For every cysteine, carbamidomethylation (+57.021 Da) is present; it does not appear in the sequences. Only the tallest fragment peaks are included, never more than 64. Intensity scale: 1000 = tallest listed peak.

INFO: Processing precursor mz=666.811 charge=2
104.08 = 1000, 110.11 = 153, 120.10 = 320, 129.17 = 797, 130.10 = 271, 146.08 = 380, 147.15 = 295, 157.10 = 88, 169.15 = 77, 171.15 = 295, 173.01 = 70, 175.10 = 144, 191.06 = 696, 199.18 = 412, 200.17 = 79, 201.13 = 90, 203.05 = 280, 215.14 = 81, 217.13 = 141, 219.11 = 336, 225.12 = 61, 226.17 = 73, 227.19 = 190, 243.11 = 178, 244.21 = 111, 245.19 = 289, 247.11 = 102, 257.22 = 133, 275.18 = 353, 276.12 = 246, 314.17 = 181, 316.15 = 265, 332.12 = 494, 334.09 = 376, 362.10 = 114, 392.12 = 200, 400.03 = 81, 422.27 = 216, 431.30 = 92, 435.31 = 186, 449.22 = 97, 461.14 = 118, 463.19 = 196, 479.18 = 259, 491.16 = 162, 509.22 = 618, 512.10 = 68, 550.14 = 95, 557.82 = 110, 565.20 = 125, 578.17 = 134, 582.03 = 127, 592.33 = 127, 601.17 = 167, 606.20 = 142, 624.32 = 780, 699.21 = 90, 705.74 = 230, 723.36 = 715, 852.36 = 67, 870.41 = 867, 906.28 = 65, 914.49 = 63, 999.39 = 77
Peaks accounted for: 147.15 is y1 +K | 275.18 is y2 +K | 422.27 is y3 +F | 509.22 is y4 +S | 624.32 is y5 +D | 723.36 is y6 +V | 362.10 is y6^2 | 870.41 is y7 +F | 999.39 is y8 +E | 557.82 is y9^2 +D | 219.11 is b2 +MS | 334.09 is b3 +D | 463.19 is b4 +E | 129.17 is y1-18 | 257.22 is y2-18 | 852.36 is y7-18 | 201.13 is b2-18 | 316.15 is b3-18 | 191.06 is a2 | 120.10 is imm. F
Leading candidate: MSDEFVDSFKK, probability 0.99
Molecular formula: C59H89N13O20S
Intensity explained: 48%
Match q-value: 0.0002
Measured neutral mass: 1331.607 Da

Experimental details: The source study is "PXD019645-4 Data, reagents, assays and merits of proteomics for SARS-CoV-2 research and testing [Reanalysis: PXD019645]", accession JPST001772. Spectral libraries for DIA and PRM assays of viral proteins were also generated. Protein digestion was performed with trypsin. Spectra were acquired on Orbitrap Fusion Lumos. The fragment scans are low resolution (about ±0.5 m/z).